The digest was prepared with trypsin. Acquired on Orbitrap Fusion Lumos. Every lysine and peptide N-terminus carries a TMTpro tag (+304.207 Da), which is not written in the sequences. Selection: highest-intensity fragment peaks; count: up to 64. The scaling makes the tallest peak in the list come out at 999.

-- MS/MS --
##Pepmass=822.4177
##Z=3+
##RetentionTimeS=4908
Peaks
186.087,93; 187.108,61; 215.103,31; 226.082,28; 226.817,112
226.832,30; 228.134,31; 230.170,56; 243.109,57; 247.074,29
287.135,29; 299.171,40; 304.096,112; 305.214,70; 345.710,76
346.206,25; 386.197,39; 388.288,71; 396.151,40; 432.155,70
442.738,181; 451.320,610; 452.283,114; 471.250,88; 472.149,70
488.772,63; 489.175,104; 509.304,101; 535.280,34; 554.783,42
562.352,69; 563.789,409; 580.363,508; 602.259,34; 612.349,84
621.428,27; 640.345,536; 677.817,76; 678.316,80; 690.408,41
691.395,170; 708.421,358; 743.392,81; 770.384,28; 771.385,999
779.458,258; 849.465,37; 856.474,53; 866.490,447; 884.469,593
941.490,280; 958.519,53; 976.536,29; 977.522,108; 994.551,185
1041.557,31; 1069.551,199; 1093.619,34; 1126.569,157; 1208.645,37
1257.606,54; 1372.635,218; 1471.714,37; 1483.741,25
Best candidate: FGMMLGQGMDVQSAQEK, 0.99
Modifications: only the fixed ones
Theoretical neutral mass: 2464.2410 Da
Precursor mass error: -3.9 ppm
Intensity explained: 81%
Backbone bonds with an ion: 16 of 16
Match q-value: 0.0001
Peaks accounted for: 771.385 = b4 | 451.320 = y1 | 884.469 = b5 | 640.345 = b3 | 580.363 = y2 | 866.490 = y5 | 708.421 = y3 | 941.490 = b6 | 779.458 = y4 | 1372.635 = b10 | 1069.551 = b7 | 994.551 = y6 | 691.395 = y3-NH3 | 1126.569 = b8 | 452.283 = b1 | 304.096 = internal GMD | 977.522 = y6-NH3 | 509.304 = b2 | 186.087 = internal GQ | 612.349 = a3 | 743.392 = a4 | 345.710 = y3-H2O++ | 305.214 = intact tag | 432.155 = internal QGMD | 562.352 = y2-H2O | 488.772 = y6-H2O++ | 187.108 = internal DV-CO | 243.109 = internal GQG | 1257.606 = b9 | 856.474 = a5 | 690.408 = y3-H2O | 299.171 = internal LGQ | 1471.714 = b11 | 1208.645 = y8 | 849.465 = y5-NH3 | 1093.619 = y7 | 215.103 = internal DV | 1041.557 = a7 | 228.134 = internal VQ | 247.074 = internal MD | 287.135 = internal QSA | 976.536 = y6-H2O